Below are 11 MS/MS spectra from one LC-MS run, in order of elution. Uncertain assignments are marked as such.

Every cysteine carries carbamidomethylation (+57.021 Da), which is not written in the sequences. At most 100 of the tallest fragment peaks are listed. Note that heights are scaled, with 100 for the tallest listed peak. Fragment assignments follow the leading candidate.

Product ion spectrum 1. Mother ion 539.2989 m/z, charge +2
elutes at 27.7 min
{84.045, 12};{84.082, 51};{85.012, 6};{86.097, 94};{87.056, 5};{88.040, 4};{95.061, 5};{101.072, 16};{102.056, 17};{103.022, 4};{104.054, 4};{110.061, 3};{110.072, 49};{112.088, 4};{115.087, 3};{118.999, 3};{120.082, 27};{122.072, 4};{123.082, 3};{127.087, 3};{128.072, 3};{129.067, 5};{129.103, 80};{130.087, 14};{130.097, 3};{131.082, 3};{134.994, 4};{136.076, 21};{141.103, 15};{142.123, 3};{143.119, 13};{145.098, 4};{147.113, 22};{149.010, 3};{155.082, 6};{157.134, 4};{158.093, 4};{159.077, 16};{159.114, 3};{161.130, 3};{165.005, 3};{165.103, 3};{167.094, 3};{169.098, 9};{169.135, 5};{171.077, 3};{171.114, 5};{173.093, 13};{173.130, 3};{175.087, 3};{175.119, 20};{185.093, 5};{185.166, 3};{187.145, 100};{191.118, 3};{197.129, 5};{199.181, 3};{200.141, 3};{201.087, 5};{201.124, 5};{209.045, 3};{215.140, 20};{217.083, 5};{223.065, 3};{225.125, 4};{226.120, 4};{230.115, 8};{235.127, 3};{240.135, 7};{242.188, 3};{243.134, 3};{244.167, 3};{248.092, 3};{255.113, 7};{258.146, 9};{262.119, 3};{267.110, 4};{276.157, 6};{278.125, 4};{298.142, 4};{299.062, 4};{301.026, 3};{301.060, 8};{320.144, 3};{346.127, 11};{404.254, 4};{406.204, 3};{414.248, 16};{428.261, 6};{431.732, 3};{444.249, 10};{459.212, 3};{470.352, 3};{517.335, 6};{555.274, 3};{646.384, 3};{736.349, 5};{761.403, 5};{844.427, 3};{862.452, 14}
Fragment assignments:
147.113 y1 +K
276.157 y2 +E
404.254 y3 +K
517.335 y4 +L
646.384 y5 +E
761.403 y6 +D
862.452 y7 +T
431.732 y7++
215.140 b2 +TL
129.103 y1-H2O
130.087 y1-NH3
258.146 y2-H2O
197.129 b2-H2O
187.145 a2
346.127 int(TDE)
459.212 int(LTDE)
84.045 imm(E-H2O)
84.082 imm(K-NH3)
86.097 imm(L/I)
88.040 imm(D)
102.056 imm(E)
Sequence: TLTDELKEK isolated at M+1 - probable
Molecular formula: C46H81N11O18; Cleavages seen: 7 of 8; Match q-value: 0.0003; Protein match: Phosphoribosylaminoimidazole-succinocarboxamide synthase (purC, Q1Q117); Location: 181-189

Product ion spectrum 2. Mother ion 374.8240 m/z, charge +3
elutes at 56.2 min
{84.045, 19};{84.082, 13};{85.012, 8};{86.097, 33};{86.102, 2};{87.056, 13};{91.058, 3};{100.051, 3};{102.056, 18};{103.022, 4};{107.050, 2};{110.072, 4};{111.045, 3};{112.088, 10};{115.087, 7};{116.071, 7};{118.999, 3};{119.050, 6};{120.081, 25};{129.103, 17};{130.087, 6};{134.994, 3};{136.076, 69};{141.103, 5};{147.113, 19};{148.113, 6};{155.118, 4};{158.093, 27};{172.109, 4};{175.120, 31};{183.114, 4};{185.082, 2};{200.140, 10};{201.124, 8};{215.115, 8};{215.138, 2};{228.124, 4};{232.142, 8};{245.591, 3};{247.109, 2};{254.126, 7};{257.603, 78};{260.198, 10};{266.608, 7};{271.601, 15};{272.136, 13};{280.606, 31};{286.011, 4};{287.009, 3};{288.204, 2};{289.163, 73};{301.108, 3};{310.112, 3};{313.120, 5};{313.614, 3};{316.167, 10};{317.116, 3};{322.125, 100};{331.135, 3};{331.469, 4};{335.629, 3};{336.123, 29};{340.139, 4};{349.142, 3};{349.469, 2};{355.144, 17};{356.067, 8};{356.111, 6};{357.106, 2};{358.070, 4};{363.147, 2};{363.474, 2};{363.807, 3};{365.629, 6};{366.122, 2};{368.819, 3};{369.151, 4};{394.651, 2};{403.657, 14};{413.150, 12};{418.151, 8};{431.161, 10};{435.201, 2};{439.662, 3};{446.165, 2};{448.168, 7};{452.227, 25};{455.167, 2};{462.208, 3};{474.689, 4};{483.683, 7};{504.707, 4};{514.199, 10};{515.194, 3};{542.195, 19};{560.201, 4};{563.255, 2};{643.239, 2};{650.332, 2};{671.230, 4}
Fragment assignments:
175.120 y1 +R
232.142 y2 +G
289.163 y3 +G
452.227 y4 +Y
448.168 y7++ +FE[Cation:Ca]E
504.707 y8++ +L
542.195 b4
158.093 y1-NH3
215.115 y2-NH3
272.136 y3-NH3
435.201 y4-NH3
563.255 y5-H2O
365.629 y6-H2O++
366.122 y6-NH3++
87.056 a1
200.140 a2
514.199 a4
368.819 p-H2O+++
369.151 p-NH3+++
84.045 imm(E-H2O)
86.097 imm(L/I)
102.056 imm(E)
112.088 imm(R-NH3)
120.081 imm(F)
136.076 imm(Y)
Sequence: NLFEEYGGR with a calcium ion in place of two protons (+37.947 Da) (unlocalised) - probable
Protein match: Putative PQQ biosynthesis protein C (pqqC, Q1PYI1); Location: 77-85

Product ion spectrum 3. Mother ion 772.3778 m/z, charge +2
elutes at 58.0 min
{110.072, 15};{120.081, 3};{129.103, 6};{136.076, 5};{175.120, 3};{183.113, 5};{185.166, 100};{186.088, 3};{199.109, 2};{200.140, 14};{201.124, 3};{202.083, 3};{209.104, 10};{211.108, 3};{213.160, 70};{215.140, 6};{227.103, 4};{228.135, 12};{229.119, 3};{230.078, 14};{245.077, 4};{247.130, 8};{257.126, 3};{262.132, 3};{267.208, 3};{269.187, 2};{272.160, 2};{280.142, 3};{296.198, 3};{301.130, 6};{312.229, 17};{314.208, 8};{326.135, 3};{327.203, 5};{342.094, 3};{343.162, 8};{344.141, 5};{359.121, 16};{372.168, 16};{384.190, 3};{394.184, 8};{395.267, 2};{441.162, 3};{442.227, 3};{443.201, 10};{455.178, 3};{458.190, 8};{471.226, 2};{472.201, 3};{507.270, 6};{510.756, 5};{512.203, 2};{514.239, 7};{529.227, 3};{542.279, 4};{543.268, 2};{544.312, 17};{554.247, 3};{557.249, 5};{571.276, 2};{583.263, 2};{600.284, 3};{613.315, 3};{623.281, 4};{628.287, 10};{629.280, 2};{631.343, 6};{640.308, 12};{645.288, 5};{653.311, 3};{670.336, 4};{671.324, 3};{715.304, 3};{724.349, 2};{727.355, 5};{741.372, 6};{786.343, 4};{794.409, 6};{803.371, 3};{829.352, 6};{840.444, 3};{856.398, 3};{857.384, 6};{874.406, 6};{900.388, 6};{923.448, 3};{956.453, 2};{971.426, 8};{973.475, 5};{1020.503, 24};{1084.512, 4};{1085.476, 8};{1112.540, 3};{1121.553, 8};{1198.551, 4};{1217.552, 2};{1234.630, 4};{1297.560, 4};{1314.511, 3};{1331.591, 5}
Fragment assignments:
247.130 y2 +ID
640.308 y6
803.371 y7 +Y
874.406 y8 +A
973.475 y9 +V
1217.552 y11 +DE
1331.591 y12 +N
213.160 b2 +VL
327.203 b3 +N
442.227 b4 +D
571.276 b5 +E
670.336 b6 +V
741.372 b7 +A
1112.540 b10 +YHA
229.119 y2-H2O
343.162 y3-H2O
344.141 y3-NH3
623.281 y6-NH3
786.343 y7-NH3
856.398 y8-H2O
857.384 y8-NH3
956.453 y9-NH3
1084.512 y10-H2O
554.247 b5-NH3
653.311 b6-NH3
724.349 b7-NH3
185.166 a2
186.088 int(AN)
200.140 int(LN-CO)
202.083 int(ND-CO)
209.104 int(HA)
228.135 int(LN)
230.078 int(ND)
245.077 int(DE)
257.126 int(AAN)
280.142 int(HAA)
301.130 int(YH)
359.121 int(NDE)
372.168 int(AYH)
394.184 int(HAAN)
458.190 int(NDEV)
110.072 imm(H)
136.076 imm(Y)
Sequence: VLNDEVAYHAANID - confident
Molecular formula: C67H102N18O24; Cleavages seen: 9 of 13; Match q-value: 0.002; Protein match: Small soluble cyt c (naxL, Q1Q7P4); Location: 85-98; Cleavage: one end was not made by the enzyme

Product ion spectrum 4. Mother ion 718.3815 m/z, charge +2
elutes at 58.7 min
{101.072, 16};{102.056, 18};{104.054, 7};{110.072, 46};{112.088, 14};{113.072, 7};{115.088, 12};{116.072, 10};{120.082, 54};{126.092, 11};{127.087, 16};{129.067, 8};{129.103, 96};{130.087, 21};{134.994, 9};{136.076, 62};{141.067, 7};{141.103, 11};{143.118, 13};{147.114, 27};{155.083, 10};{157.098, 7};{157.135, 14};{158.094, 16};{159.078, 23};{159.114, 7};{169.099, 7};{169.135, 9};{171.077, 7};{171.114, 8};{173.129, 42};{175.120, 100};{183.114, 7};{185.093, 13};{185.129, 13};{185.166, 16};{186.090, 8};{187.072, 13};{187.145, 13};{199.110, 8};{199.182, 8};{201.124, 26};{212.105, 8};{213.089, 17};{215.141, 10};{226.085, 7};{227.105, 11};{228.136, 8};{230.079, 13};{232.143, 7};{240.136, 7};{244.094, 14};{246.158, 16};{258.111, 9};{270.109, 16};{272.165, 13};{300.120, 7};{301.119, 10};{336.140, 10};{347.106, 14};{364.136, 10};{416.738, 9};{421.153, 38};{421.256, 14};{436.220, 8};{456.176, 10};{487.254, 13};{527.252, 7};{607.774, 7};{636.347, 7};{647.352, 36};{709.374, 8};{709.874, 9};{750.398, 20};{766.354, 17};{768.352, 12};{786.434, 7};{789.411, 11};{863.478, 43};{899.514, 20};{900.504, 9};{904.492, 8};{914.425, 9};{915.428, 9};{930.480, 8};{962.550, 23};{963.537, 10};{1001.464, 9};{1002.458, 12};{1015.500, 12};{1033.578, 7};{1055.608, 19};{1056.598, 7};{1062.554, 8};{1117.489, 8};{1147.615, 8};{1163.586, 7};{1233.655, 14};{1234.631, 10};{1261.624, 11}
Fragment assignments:
175.120 y1 +R
636.347 y5
750.398 y6 +N
863.478 y7 +L
962.550 y8 +V
1033.578 y9 +A
1147.615 y10 +N
159.078 b2 +TG
158.094 y1-NH3
141.067 b2-H2O
270.109 b3-H2O
456.176 b5-NH3
709.374 p-NH3++
102.056 imm(E)
112.088 imm(R-NH3)
136.076 imm(Y)
709.874 p-NH3++ iso1
Sequence: TGENAVLNANYLR isolated at M+1 - probable
Molecular formula: C61H99N19O21; Cleavages seen: 8 of 12; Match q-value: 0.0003; Protein match: Probable glycine dehydrogenase (decarboxylating) subunit 2 (gcvPB, A0A2C9CD15); Location: 351-363

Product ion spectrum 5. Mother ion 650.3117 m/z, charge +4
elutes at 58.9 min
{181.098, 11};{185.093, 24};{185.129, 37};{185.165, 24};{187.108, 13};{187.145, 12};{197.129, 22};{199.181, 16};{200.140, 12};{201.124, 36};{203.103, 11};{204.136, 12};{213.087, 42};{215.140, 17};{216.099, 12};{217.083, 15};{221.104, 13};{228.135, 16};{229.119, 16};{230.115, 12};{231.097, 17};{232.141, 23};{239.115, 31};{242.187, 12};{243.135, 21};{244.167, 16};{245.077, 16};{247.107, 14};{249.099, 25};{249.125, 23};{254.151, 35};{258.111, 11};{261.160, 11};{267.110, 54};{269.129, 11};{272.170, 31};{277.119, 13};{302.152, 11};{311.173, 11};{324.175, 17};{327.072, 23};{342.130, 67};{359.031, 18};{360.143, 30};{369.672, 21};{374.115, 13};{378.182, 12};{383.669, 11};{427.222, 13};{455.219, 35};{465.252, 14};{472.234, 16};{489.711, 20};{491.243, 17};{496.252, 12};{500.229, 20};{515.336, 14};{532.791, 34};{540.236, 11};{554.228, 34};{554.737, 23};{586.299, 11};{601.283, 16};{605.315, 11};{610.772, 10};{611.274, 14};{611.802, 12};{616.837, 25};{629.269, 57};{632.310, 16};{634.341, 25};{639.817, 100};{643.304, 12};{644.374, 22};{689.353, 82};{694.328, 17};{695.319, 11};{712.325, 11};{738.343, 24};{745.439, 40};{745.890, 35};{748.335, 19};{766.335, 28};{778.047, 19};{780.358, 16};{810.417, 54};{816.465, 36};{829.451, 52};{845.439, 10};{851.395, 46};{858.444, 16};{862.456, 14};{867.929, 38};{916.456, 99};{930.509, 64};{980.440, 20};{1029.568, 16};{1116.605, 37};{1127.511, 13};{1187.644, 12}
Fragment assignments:
232.141 y2 +GR
491.243 y4 +VC
324.175 y5++ +R
639.817 y12++
689.353 y13++ +V
745.890 y14++ +I
810.417 y15++ +E
867.929 y16++ +D
916.456 y17++ +P
267.110 b2 +HE
629.269 b6
766.335 b7 +H
383.669 b7++
489.711 b9++ +PD
554.228 b10++ +E
610.772 b11++ +I
249.099 b2-H2O
239.115 a2
228.135 int(VGA)
230.115 int(GAT)
342.130 int(PDE)
455.219 int(PDEI)
611.274 b11++ iso1
Sequence: HEGFTGHPDEIVGATSSLDRVCGR isolated at M+1 - probable
Molecular formula: C108H169N35O38S; Cleavages seen: 11 of 23; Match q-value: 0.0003

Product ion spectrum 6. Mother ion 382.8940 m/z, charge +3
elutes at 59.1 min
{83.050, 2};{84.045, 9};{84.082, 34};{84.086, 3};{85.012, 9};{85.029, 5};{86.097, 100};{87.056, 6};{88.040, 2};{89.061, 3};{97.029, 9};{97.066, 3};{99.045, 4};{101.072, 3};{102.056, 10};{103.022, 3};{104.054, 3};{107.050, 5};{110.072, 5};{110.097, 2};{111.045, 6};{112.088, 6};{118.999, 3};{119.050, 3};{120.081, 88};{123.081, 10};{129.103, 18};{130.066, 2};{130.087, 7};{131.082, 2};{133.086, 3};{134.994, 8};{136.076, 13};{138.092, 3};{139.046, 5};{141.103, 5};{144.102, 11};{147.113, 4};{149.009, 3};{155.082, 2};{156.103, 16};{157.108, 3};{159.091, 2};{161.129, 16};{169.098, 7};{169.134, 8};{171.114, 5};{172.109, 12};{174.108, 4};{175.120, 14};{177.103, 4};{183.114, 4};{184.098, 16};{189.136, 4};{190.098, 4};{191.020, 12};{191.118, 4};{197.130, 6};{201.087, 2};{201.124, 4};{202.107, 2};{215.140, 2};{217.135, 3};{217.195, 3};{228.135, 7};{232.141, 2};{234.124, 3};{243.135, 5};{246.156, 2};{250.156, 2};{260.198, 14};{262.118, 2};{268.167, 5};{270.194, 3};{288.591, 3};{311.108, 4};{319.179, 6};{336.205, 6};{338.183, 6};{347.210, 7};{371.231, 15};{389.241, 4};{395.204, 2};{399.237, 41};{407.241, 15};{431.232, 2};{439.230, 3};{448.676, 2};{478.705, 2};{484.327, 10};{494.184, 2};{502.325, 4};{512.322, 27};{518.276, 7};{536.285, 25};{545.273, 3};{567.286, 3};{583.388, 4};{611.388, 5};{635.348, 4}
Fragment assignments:
189.136 y1 +R[Methyl]
336.205 y2 +F
407.241 y3 +A
536.285 y4 +E
635.348 y5 +V
270.194 b2 +RL
399.237 b3 +E
512.322 b4 +I
611.388 b5 +V
172.109 y1-NH3
319.179 y2-NH3
518.276 y4-H2O
191.118 b3-H2O++
484.327 a4
201.087 int(EA)
215.140 int(LE-CO)
243.135 int(LE)
84.045 imm(E-H2O)
86.097 imm(L/I)
102.056 imm(E)
112.088 imm(R-NH3)
120.081 imm(F)
Sequence: RLEIVEAFR[Methyl] - probable
Molecular formula: C52H87N15O14; Cleavages seen: 7 of 8; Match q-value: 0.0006

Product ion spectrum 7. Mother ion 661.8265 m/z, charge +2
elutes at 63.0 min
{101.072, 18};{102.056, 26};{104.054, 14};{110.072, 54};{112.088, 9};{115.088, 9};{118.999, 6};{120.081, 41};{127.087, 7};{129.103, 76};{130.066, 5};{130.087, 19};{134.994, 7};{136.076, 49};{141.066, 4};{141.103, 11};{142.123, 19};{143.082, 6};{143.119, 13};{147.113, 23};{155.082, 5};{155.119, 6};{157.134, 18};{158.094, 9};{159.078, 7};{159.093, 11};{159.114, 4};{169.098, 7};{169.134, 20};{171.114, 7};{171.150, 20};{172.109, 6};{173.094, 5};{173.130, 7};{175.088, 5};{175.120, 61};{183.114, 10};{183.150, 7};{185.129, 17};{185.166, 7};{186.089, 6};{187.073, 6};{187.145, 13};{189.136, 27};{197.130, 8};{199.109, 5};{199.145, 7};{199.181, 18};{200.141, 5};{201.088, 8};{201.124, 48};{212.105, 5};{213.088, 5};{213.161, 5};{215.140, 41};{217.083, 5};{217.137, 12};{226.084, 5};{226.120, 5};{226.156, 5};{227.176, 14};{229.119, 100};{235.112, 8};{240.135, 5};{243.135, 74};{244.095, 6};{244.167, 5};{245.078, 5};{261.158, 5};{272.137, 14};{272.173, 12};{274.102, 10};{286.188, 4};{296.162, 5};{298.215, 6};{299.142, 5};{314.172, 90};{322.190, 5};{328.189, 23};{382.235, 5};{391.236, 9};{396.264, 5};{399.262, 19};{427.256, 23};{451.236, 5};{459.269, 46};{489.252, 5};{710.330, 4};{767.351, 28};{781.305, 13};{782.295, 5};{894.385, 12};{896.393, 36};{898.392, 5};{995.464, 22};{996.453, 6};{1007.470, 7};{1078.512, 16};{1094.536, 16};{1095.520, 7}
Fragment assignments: nothing assigned
Sequence: none found

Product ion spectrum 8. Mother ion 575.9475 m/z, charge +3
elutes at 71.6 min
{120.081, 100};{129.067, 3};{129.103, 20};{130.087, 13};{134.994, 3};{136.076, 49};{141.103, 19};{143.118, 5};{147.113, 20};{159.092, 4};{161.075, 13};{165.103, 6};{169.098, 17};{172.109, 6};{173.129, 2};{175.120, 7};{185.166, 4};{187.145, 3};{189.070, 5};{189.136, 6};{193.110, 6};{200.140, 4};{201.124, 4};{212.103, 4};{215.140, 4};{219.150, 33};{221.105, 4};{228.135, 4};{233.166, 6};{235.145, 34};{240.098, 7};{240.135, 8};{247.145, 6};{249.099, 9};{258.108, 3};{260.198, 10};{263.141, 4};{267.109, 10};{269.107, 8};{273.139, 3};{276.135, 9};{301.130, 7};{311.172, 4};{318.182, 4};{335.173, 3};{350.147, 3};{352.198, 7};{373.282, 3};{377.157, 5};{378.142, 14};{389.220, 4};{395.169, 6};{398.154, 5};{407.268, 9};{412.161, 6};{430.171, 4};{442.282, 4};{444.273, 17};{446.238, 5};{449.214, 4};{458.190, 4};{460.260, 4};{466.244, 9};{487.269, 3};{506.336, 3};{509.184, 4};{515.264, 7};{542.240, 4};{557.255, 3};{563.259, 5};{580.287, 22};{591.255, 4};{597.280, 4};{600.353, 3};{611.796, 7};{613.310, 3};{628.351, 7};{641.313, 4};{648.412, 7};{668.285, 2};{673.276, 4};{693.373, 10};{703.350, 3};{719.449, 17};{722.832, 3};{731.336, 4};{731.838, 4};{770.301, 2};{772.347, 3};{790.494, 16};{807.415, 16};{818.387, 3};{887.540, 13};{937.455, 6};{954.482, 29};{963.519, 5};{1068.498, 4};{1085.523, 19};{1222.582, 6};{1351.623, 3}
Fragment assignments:
189.136 y1 +R[Methyl]
352.198 y2 +Y
466.244 y3 +N
580.287 y4 +N
693.373 y5 +L
807.415 y6 +N
954.482 y7 +F
1085.523 y8 +M
1222.582 y9 +H
611.796 y9++
1351.623 y10 +E
247.145 b2 +VF
641.313 b5 +QEH
772.347 b6 +M
172.109 y1-NH3
335.173 y2-NH3
449.214 y3-NH3
563.259 y4-NH3
937.455 y7-NH3
1068.498 y8-NH3
731.336 y11-H2O++
731.838 y11-NH3++
219.150 a2
613.310 a5
200.140 int(NL-CO)
228.135 int(NL)
240.098 int(QE-H2O)
249.099 int(EH-H2O)
258.108 int(QE)
267.109 int(EH)
269.107 int(HM)
276.135 int(FQ)
377.157 int(QEH-H2O)
395.169 int(QEH)
398.154 int(EHM)
542.240 int(FQEH)
120.081 imm(F)
136.076 imm(Y)
Sequence: VFQEHMFNLNNYR[Methyl] - probable
Molecular formula: C78H112N22O21S; Cleavages seen: 11 of 12; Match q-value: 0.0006; Protein match: Exported protein (KsCSTR_21230, Q1Q303); Location: 149-161

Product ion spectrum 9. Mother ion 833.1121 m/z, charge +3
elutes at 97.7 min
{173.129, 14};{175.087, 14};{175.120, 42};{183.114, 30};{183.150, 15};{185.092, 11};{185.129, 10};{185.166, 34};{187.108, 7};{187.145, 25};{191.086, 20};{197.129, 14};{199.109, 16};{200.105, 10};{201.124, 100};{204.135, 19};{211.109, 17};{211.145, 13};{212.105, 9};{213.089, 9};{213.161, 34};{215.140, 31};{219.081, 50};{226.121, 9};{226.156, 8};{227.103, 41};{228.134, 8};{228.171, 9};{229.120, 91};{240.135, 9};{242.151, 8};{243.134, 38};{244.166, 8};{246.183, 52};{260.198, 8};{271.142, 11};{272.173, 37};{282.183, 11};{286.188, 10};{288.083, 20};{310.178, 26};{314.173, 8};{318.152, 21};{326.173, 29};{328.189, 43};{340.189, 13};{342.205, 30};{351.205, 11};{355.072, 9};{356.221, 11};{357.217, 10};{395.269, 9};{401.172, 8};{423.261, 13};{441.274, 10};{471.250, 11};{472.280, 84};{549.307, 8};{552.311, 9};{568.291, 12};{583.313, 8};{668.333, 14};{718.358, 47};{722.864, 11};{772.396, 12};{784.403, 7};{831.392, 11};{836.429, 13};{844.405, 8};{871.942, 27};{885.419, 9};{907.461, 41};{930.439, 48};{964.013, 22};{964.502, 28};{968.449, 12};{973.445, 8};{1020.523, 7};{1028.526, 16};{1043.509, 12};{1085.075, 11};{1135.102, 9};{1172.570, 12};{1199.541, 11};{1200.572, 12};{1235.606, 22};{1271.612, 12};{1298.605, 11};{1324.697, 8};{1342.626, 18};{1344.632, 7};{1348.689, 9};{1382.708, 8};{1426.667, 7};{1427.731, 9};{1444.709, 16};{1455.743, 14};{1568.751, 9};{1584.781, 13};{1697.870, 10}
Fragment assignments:
246.183 y2 +VK
472.280 y4 +PE
1444.709 y13
722.864 y13++
772.396 y14++ +V
836.429 y15++ +Q
871.942 y16++ +A
907.461 y17++ +A
964.013 y18++ +L
1028.526 y19++ +E
1085.075 y20++ +L
229.120 b2 +EV
328.189 b3 +V
441.274 b4 +L
228.171 y2-H2O
357.217 y3-H2O
583.313 y5-H2O
1200.572 y10-NH3
211.109 b2-H2O
310.178 b3-H2O
423.261 b4-H2O
552.311 b5-H2O
201.124 a2
228.134 int(GGI)
271.142 int(AAQ)
314.173 int(ELA)
326.173 int(PEV)
342.205 int(VLE)
356.221 int(LEL)
Sequence: EVVLELAAQVGGIREEAMEPEVK isolated at M+1 - confident
Molecular formula: C108H182N28O37S; Cleavages seen: 11 of 22; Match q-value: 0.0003; Protein match: Methyl-accepting chemotaxis protein-like protein (mcp, Q1PXN8); Location: 506-528

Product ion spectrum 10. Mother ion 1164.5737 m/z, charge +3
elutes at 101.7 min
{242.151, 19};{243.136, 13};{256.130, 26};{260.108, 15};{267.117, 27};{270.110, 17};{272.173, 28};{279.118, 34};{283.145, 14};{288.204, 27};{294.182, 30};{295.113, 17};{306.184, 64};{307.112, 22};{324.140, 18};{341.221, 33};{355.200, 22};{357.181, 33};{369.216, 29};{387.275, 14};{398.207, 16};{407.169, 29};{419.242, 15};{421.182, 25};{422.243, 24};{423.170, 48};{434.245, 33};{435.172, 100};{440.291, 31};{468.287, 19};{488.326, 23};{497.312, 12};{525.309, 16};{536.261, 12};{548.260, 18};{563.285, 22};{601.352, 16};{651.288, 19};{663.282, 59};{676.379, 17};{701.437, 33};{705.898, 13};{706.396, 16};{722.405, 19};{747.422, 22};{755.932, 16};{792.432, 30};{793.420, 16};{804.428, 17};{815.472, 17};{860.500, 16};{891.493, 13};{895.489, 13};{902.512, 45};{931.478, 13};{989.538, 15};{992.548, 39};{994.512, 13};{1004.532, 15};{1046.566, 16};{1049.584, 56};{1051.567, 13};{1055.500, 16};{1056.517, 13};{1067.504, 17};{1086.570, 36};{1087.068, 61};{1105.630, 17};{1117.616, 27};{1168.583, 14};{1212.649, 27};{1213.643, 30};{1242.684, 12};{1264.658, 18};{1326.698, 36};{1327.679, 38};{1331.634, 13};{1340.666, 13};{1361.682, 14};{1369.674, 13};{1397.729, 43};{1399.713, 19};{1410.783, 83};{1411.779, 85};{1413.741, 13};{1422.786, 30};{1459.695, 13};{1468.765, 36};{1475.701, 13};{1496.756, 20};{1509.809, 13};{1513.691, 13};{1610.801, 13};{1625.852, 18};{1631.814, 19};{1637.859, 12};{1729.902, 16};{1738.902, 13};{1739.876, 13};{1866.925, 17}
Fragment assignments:
288.204 y2 +IR
387.275 y3 +V
488.326 y4 +T
701.437 y6 +NV
815.472 y7 +N
902.512 y8 +S
1049.584 y9 +F
1212.649 y10 +Y
1326.698 y11 +N
1397.729 y12 +A
1468.765 y13 +A
256.130 b3 +PTG
369.216 b4 +L
341.221 a4
1213.643 y10 iso1
Sequence: PTGLGPSSVCLSPDGKFCYAANYFSNNVTVIR - probable
Molecular formula: C154H235N41O48S2; Cleavages seen: 13 of 31; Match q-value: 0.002; Cleavage: one end was not made by the enzyme

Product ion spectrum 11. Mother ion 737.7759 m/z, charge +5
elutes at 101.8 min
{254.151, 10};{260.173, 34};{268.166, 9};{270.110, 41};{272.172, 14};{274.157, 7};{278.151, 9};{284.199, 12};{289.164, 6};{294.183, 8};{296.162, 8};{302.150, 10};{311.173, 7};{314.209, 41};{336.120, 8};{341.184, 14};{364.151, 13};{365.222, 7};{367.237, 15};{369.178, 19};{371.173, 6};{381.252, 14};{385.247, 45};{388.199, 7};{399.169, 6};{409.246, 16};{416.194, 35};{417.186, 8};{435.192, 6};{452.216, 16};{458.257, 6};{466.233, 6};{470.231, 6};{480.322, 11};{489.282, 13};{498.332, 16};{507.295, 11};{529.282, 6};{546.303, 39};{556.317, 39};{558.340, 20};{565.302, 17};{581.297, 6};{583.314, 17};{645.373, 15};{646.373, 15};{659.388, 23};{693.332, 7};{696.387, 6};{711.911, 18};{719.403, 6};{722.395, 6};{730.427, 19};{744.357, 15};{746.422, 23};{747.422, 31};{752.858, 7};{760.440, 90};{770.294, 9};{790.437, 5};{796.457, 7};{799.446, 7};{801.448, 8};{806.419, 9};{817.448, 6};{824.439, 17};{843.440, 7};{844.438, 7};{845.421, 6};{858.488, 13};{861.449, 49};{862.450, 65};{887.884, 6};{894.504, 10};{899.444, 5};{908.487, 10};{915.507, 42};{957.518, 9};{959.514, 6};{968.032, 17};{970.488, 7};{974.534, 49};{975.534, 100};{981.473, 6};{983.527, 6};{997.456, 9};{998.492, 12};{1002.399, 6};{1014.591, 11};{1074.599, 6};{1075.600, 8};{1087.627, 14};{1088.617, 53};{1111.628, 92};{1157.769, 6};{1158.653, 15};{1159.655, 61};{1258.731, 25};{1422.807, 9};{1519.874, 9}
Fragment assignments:
558.340 y5
659.388 y6 +T
730.427 y7 +A
858.488 y9 +GA
915.507 y10 +G
458.257 y10++
1111.628 y12 +PV
556.317 y12++
1422.807 y15 +PTI
711.911 y15++
1519.874 y16 +P
760.440 y16++
507.295 y16+++
968.032 y20++
364.151 b3 +AEY
435.192 b4 +A
959.514 y20-NH3++
417.186 b4-H2O
1002.399 b9-NH3
254.151 int(PVG)
268.166 int(LPG)
270.110 int(PGD)
278.151 int(PPT-H2O)
296.162 int(PPT)
302.150 int(FPG)
311.173 int(PVGG)
314.209 int(VTL)
367.237 int(IPVG)
369.178 int(PGDV)
409.246 int(PPTI)
416.194 int(PGFN)
470.231 int(PGDVT)
583.314 int(PGDVTL)
Sequence: AEYANGYYSFPGDVTLPGFNPPTIPVGGAATGTRPK isolated at M+2 - possible; alternatively AEYAN[Deamidated]GYYSFPGDVTLPGFNPPTIPVGGAATGTRPK isolated at M+1 - unlikely

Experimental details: The study covers Candidatus Kuenenia stuttgartensis and Candidatus Brocadia sapporoensis. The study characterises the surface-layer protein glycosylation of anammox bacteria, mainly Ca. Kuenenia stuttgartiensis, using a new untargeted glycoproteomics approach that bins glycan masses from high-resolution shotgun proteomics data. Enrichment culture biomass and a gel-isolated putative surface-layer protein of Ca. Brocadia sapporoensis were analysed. Conditions of this sample: material: enrichment culture biomass. Proteolysis was carried out with trypsin. The spectra come from Q Exactive, and fragmentation was by HCD.